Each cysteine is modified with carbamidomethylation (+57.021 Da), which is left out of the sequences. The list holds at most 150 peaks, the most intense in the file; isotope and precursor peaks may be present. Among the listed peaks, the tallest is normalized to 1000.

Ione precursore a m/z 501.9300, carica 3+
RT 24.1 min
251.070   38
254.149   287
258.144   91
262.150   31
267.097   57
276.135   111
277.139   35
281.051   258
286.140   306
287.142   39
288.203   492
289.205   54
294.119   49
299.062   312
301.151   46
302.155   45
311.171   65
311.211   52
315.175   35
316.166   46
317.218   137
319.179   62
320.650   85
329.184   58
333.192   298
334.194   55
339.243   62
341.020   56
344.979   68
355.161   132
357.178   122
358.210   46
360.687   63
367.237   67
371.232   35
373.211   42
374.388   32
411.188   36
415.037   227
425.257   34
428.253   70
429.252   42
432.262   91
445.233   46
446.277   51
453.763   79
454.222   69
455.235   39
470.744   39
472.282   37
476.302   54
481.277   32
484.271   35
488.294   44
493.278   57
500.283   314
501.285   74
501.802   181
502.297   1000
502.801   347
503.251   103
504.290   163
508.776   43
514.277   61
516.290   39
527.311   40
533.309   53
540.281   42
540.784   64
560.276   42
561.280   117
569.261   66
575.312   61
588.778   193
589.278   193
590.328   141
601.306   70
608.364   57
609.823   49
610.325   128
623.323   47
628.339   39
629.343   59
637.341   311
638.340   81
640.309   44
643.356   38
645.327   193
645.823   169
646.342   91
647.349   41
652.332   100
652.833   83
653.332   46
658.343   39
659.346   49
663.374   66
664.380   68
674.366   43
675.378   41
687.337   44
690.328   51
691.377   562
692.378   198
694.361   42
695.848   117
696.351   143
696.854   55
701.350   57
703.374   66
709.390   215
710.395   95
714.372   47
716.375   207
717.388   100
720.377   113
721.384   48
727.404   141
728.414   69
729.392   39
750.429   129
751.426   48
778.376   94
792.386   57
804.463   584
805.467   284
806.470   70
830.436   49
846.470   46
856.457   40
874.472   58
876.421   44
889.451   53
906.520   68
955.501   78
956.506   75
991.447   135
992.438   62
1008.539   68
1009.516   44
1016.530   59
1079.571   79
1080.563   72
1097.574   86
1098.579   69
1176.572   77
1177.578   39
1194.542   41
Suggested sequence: LTIGKDWEEDIGK [strong, 85%]
Chemical formula: C67H106N16O23 | Theoretical neutral mass: 1502.7617 Da | Precursor neutral mass: 1502.768 Da | Peptide ends: one end was not made by the enzyme
Marked peaks:
ion	m/z
y3	317.218
b4-H2O	367.237
y9²⁺	560.276
y5	561.280
y10²⁺	588.778
y10²⁺ isotope	589.278
y11²⁺	645.327
y11²⁺ isotope	645.823
y12-NH3²⁺	687.337
y6	690.328
y12²⁺	695.848
y12²⁺ isotope	696.351
y12²⁺ 2nd isotope	696.854
y7	876.421
y8	991.447
y10	1176.572
y10 isotope	1177.578

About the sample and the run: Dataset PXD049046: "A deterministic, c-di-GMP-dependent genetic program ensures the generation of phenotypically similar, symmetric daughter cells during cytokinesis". The sample analysed here came from Myxococcus xanthus. Sample details: material: cells; treatment: biotin 100 µM and cephalexin 35 µg/ml; time: 4 h; medium: 1% CTT liquid medium; extract: streptavidin enrichment of biotinylated proteins, on-bead tryptic digest. The proteins underwent trypsin digestion. The measurements used Orbitrap Exploris 480 as the mass spectrometer and HCD for fragmentation.